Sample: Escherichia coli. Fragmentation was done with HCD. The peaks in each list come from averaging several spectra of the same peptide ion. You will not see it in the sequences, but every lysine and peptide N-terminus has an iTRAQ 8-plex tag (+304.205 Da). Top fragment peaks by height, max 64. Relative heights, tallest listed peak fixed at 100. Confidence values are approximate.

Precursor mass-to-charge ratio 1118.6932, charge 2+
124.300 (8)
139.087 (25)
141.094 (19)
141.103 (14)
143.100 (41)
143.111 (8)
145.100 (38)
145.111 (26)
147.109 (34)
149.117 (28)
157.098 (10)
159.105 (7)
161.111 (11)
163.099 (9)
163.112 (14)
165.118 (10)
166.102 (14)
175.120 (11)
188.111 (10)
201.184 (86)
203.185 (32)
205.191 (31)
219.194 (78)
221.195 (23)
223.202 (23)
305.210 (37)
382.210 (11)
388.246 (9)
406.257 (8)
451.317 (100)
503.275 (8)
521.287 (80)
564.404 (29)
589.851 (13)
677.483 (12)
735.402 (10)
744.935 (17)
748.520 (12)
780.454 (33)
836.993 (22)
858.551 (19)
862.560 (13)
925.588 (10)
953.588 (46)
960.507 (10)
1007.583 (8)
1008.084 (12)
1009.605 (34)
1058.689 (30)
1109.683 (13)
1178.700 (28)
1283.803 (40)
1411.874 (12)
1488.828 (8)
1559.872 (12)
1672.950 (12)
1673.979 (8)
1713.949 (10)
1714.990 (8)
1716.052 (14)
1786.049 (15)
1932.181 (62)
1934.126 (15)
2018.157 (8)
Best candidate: TDKPQPVNALLK
Posterior probability: 0.99
Modifications: only the fixed ones
Monoisotopic mass: 2235.3719 Da
Intensity explained: 44%
Backbone bonds with an ion: 9 of 11
Taxon: Escherichia coli
Assigned peaks: 451.317 -> y1; 564.404 -> y2; 677.483 -> y3; 748.520 -> y4; 862.560 -> y5; 1058.689 -> y7; 1283.803 -> y9; 1716.052 -> y10; 858.551 -> y10²⁺; 406.257 -> b1; 521.287 -> b2; 953.588 -> b3; 1178.700 -> b5; 1488.828 -> b8; 744.935 -> b8²⁺; 1559.872 -> b9; 780.454 -> b9²⁺; 1672.950 -> b10; 836.993 -> b10²⁺; 1786.049 -> b11; 503.275 -> b2-H2O; 925.588 -> a3; 1109.683 -> prec-H2O²⁺; 382.210 -> int(PVNA); 305.210 -> cleaved tag; 1673.979 -> b10 13C